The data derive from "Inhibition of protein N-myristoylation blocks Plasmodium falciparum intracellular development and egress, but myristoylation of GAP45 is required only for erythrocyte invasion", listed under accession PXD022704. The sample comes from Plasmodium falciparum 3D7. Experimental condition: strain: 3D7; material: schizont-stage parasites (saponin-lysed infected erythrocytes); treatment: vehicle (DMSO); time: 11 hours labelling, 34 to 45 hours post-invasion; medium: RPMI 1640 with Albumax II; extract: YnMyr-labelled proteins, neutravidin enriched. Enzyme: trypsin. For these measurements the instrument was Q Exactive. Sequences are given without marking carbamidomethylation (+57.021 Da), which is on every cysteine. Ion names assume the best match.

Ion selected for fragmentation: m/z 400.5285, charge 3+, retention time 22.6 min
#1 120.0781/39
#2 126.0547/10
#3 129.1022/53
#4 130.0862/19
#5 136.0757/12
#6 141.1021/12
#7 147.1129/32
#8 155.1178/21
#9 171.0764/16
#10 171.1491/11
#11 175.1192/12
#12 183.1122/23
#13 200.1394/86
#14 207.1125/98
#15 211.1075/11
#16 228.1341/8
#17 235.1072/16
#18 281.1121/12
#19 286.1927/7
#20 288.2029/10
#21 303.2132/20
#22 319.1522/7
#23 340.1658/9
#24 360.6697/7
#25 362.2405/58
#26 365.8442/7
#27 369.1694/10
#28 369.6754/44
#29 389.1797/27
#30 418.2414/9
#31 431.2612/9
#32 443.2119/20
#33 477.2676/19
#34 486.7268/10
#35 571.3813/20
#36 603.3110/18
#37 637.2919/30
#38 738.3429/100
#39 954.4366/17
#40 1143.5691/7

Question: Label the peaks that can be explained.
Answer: y1 (147.11), y3 (362.24), y4 (477.27), y5 (637.29), y5^2 (319.15), y6 (738.34), y6^2 (369.68), y7^2 (443.21), y8^2 (486.73), b2 (228.13), y1-18 (129.10), y1-17 (130.09), y6-18^2 (360.67), y8-18 (954.44), b2-17 (211.11), a2 (200.14), internal SF-28 (207.11), internal SF (235.11), F immonium (120.08)

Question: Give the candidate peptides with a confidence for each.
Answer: NLSFTCDSKK
Confidence: 0.99
Alternatives: none close

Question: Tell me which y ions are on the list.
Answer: y1, y3, y4, y5, y6, y7 and y8.

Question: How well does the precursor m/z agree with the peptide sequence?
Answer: Computed m/z 400.5290, giving -1.3 ppm error.

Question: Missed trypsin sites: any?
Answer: Missed after K9; count 1.

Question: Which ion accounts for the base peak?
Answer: Peak at m/z 738.3429, assigned y6: the last 6 residues (TCDSKK), charge 1+.